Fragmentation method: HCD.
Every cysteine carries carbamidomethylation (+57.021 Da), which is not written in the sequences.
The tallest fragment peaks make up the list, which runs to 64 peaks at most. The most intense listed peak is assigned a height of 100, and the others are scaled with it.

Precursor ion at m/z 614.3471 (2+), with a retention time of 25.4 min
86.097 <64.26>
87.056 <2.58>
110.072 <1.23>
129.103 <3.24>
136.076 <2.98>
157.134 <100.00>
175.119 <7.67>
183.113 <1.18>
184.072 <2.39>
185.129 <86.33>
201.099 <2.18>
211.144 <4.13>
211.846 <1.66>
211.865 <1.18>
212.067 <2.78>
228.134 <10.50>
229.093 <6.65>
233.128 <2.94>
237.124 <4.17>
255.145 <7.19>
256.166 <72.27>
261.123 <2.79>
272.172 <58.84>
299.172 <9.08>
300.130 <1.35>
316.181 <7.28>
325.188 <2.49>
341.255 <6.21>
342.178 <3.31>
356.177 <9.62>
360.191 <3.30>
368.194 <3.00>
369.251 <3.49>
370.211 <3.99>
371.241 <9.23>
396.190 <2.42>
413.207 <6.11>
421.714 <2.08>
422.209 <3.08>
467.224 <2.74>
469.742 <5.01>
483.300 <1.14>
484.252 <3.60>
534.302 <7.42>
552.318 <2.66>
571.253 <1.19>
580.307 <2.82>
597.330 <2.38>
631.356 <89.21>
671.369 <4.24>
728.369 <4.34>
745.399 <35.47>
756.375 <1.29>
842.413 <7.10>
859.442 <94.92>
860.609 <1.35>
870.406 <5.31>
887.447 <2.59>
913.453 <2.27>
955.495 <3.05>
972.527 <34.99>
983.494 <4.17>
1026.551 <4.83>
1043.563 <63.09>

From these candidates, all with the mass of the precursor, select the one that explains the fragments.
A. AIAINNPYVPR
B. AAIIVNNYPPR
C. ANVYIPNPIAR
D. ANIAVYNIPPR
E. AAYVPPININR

A. Totals of matched b and y ions: 14 for A, 6 for B, 1 for C, 4 for D and 1 for E.

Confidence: 99%
What each peak is: a2 (157.134) | y7 (859.442) | y5 (631.356) | b2 (185.129) | b3 (256.166) | immonium L/I (86.097) | y9 (1043.563) | y2 (272.172) | y6 (745.399) | y8 (972.527) | int. IN (228.134) | y3 (371.241) | int. AIN (299.172) | y1 (175.119) | y4 (534.302) | y5++ (316.181) | y2-NH3 (255.145) | y7-NH3 (842.413) | int. NN (229.093) | a4 (341.255) | y6-NH3 (728.369) | b4 (369.251) | int. INN (342.178) | int. PYV (360.191) | y8-NH3 (955.495) | immonium Y (136.076) | int. PY-CO (233.128) | b6-NH3 (580.307) | int. PY (261.123) | immonium N (87.056) | b6 (597.330) | int. NN-CO (201.099) | y7-NH3++ (421.714)